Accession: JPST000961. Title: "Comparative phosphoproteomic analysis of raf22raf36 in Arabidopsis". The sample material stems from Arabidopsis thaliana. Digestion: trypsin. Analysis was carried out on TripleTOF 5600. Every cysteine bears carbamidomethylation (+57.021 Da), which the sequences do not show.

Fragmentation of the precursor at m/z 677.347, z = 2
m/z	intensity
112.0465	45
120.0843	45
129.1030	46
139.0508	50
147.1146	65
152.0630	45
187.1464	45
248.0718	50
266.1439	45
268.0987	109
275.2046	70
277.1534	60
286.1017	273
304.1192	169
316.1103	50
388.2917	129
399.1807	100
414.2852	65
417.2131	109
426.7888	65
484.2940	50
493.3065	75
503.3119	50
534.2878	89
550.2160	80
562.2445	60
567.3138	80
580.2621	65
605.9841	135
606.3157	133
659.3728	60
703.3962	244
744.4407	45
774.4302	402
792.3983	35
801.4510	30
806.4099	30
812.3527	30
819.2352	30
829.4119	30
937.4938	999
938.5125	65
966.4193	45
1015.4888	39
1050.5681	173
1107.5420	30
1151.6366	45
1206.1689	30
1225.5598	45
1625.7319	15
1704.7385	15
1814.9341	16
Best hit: DSTLYAAEDLKK [99%]
Molecular formula: C59H96N14O22; Calculated mass: 1352.6824 Da; Intensity explained: 63%; Bond coverage: 9 of 11; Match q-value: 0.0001; Residues the ladder does not order: D1-S2, A7-E8
Peak identities: 129.1030 is y1-H2O, 147.1146 is y1, 275.2046 is y2, 277.1534 is int LY, 286.1017 is b3-H2O, 304.1192 is b3, 388.2917 is y3, 399.1807 is b4-H2O, 503.3119 is y4, 562.2445 is b5-H2O, 567.3138 is y10-H2O++, 580.2621 is b5, 703.3962 is y6, 774.4302 is y7, 937.4938 is y8, 966.4193 is b9, 1050.5681 is y9, 1151.6366 is y10